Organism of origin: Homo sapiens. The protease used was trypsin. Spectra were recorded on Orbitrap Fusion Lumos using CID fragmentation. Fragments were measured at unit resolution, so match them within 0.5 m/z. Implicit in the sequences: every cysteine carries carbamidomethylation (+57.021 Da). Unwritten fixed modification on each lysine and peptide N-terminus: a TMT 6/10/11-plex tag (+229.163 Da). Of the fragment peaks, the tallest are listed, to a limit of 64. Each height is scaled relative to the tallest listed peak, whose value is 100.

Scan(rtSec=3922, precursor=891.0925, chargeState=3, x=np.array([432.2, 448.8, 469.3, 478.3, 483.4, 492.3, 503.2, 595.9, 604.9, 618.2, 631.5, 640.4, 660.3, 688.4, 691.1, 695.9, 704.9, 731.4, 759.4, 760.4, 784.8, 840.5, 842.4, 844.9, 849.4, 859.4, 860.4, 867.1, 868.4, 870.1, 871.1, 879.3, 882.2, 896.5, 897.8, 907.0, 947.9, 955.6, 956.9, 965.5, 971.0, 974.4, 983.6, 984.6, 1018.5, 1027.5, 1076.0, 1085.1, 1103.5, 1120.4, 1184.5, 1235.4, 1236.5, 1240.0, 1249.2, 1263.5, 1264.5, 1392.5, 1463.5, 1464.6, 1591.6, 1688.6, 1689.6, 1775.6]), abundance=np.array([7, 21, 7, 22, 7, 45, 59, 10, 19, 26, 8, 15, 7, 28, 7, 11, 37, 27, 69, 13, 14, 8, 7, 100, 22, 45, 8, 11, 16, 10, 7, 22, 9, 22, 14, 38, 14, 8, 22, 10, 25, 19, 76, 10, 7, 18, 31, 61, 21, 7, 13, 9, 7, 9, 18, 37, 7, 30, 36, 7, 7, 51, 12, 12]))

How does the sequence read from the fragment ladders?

Precursor: m/z 891.0925; charge: 3+; neutral mass: 2670.256 Da.

y ions in order from the C-terminus, measured from water plus a proton (19.018):
y(n) 432.2: +413.2 = an unassigned stretch
y(n) 503.2: +71.0 = A
y(n) 618.2: +115.0 = D
y(n) 731.4: +113.2 = L/I
y(n) 859.4: +128.0 = Q
y(n) 974.4: +115.0 = D
y(n) 1103.5: +129.1 = E
y(n) 1263.5: +160.0 = C(+57.02)
y(n) 1392.5: +129.0 = E
y(n) 1463.5: +71.0 = A
y(n) 1591.6: +128.1 = Q
y(n) 1688.6: +97.0 = P
y(n) 1775.6: +87.0 = S
How far from the last y ion to MH+? 895.7 = an unassigned stretch

We read the b series from the N-terminus, starting from a proton (1.007):
b2 478.3: +477.3 = a mass that would fit F + T, or M(+15.99) + T, after taking off the terminal +229.16
b4 688.4: +210.1 = a mass that would fit L/I + P
b5 759.4: +71.0 = A
b6 896.5: +137.1 = H
b7 983.6: +87.1 = S

The steps fix [gap 477.3][gap 210.1]AHSPQAECEDQLDA[gap 413.2], where a mass stands for residues that they leave open. Each L may be isoleucine.

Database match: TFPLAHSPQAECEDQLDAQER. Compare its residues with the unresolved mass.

477.3 Da is (+229.16)-TF, whose residues add up to 477.279.
210.1 Da is PL, whose residues add up to 210.137.
413.2 Da is QER, whose residues add up to 413.202.
The peptide's calculated mass is 2670.255 Da.

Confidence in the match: 99%
Peak assignments:
y(3) 432.2
y(4) 503.2
y(5) 618.2
y(6) 731.4
y(7) 859.4
y(8) 974.4
y(9) 1103.5
y(10) 1263.5
y(11) 1392.5
y(12) 1463.5
y(13) 1591.6
y(14) 1688.6
y(14) 2+ 844.9
y(15) 1775.6
y(16) 2+ 956.9
b(2) 478.3
b(4) 688.4
b(5) 759.4
b(6) 896.5
b(6) 2+ 448.8
b(7) 983.6
b(7) 2+ 492.3
b(9) 2+ 604.9
b(10) 2+ 640.4
b(11) 2+ 704.9
b(12) 2+ 784.8
b(13) 2+ 849.4
b(14) 2+ 907.0
b(15) 2+ 971.0
b(16) 2+ 1027.5
b(17) 2+ 1085.1
b(18) 2+ 1120.4
b(19) 2+ 1184.5
b(20) 2+ 1249.2
y(7)-NH3 842.4
y(15)-H2O 2+ 879.3
y(16)-H2O 2+ 947.9
b(7)-H2O 965.5
b(10)-H2O 2+ 631.5
b(11)-H2O 2+ 695.9
b(13)-H2O 2+ 840.5
b(16)-H2O 2+ 1018.5
b(17)-H2O 2+ 1076.0
b(20)-H2O 2+ 1240.0
a(4) 660.3
a(7) 955.6
b(5) isotope 760.4
y(7) isotope 860.4
b(7) isotope 984.6
y(10) isotope 1264.5
y(12) isotope 1464.6
y(14) isotope 1689.6